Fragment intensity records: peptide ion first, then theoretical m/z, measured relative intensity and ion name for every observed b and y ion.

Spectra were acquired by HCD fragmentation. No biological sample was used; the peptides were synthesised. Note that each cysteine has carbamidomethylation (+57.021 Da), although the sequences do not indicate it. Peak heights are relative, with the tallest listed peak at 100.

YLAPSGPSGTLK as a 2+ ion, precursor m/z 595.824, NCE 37
(147.1128, 7) (y_1)
(260.1969, 4) (y_2)
(277.1547, 100) (b_2)
(301.6790, 4) (y_6++)
(330.1898, 2) (y_7++)
(348.1918, 7) (b_3)
(361.2445, 4) (y_3)
(418.2660, 9) (y_4)
(422.2322, 48) (y_9++)
(457.7507, 3) (y_10++)
(505.2980, 3) (y_5)
(602.3508, 18) (y_6)
(659.3723, 36) (y_7)
(746.4043, 46) (y_8)
(843.4570, 58) (y_9)
(914.4942, 26) (y_10)
(1027.5782, 2) (y_11)

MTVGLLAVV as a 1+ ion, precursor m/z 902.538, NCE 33
(217.1547, 23) (y_2)
(233.0954, 45) (b_2)
(332.1638, 15) (b_3)
(389.1853, 100) (b_4)
(502.2694, 66) (b_5)
(615.3535, 26) (b_6)
(686.3906, 36) (b_7)
(785.4590, 5) (b_8)

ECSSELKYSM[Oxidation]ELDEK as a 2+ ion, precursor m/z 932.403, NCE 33
(147.1128, 58) (y_1)
(276.1554, 100) (y_2)
(290.0805, 50) (b_2)
(377.1125, 19) (b_3)
(391.1823, 69) (y_3)
(464.1446, 16) (b_4)
(504.2664, 30) (y_4)
(593.1872, 20) (b_5)
(706.2712, 21) (b_6)
(787.8663, 15) (y_13++)
(867.3764, 47) (y_7)
(867.8817, 19) (y_14++)
(997.4295, 31) (b_8)
(1030.4397, 78) (y_8)
(1158.5347, 49) (y_9)
(1271.6188, 21) (y_10)
(1487.6934, 13) (y_12)
(1574.7255, 16) (y_13)
(1588.6505, 17) (b_13)

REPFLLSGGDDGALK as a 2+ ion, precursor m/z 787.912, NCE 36
(147.1128, 100) (y_1)
(260.1969, 65) (y_2)
(286.1510, 38) (b_2)
(331.2340, 11) (y_3)
(388.2554, 44) (y_4)
(503.2824, 25) (y_5)
(530.2722, 21) (b_4)
(643.3562, 48) (b_5)
(675.3308, 4) (y_7)
(732.3522, 9) (y_8)
(756.4403, 64) (b_6)
(819.3843, 16) (y_9)
(843.4723, 18) (b_7)
(900.4938, 11) (b_8)
(932.4683, 8) (y_10)
(957.5153, 8) (b_9)
(1045.5524, 5) (y_11)
(1072.5422, 52) (b_10)
(1187.5691, 72) (b_11)
(1244.5906, 51) (b_12)
(1289.6736, 9) (y_13)
(1315.6277, 71) (b_13)
(1428.7118, 19) (b_14)